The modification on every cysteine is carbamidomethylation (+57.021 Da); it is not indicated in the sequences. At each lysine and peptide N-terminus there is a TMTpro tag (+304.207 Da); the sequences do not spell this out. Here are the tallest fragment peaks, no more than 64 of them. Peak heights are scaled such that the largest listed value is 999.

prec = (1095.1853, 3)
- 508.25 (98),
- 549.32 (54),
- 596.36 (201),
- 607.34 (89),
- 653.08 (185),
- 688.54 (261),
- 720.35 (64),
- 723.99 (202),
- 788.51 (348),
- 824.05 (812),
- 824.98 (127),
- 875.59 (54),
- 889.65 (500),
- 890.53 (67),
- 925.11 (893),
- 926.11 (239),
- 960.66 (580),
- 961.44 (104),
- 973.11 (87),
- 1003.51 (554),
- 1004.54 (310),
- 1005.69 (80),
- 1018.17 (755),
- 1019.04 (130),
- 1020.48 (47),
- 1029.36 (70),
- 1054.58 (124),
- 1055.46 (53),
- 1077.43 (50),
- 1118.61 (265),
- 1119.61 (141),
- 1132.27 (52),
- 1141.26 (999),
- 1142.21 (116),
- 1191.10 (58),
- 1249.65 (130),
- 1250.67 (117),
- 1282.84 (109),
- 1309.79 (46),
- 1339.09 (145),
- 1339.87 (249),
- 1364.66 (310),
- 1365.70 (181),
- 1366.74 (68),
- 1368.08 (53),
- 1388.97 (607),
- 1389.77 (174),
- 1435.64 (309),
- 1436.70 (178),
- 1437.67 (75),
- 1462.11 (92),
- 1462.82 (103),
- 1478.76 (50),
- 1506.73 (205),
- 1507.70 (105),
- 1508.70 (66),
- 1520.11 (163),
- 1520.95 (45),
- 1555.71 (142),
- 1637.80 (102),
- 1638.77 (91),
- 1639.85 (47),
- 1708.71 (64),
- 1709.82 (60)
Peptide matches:
#1 EDGFTAEHLAAEAMAADMDPWLVFDAR, probability 99%
Mods: only the fixed ones
Calculated monoisotopic mass: 3282.5286 Da
Protein: UPF0696 protein C11orf68 (C11orf68, Q9H3H3)
Taxon: Homo sapiens
Measured neutral mass: 3282.534 Da
Order taken from the database: E1-D2, F4-E7, P20-W21
Explained peaks: 1141.26 = b19 2+ | 925.11 = b15 2+ | 824.05 = b13 2+ | 1018.17 = b17 2+ | 1388.97 = b23 2+ | 960.66 = b16 2+ | 1003.51 = y8 | 889.65 = b14 2+ | 788.51 = b12 2+ | 1364.66 = y11 | 1004.54 = y8 iso1 | 1435.64 = y12 | 1118.61 = y9 | 688.54 = b10 2+ | 1339.87 = y24 2+ | 1506.73 = y13 | 723.99 = b11 2+ | 596.36 = b8 2+ | 653.08 = b9 2+ | 1365.70 = y11 iso1 | 1436.70 = y12 iso1 | 1520.11 = b25 2+ | 1339.09 = b22 2+ | 1555.71 = b26 2+ | 1119.61 = y9 iso1 | 1249.65 = y10 | 1054.58 = b7 | 1250.67 = y10 iso1 | 1282.84 = b21 2+ | 1507.70 = y13 iso1 | 1637.80 = y14 | 508.25 = y4 | 1462.11 = b24 2+ | 1638.77 = y14 iso1 | 607.34 = y5 | 720.35 = y6 | 1708.71 = y15 | 1709.82 = y15 iso1 | 549.32 = b2 | 1368.08 = y25 2+ | 1055.46 = b7 iso1

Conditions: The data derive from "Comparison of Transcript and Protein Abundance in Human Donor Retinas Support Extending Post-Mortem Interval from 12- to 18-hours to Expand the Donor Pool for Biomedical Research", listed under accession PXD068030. The sample was sourced from Homo sapiens. Sample details: material: retina (macular punch inferior to fovea); mixed in multiplex: post-mortem interval 12 h and 18 h, 7 donors; fraction: high pH fraction 23% acetonitrile. The digest was prepared with trypsin. Run on Orbitrap Eclipse, fragmented with CID. Fragment masses are of low resolution, good to about 0.5 m/z.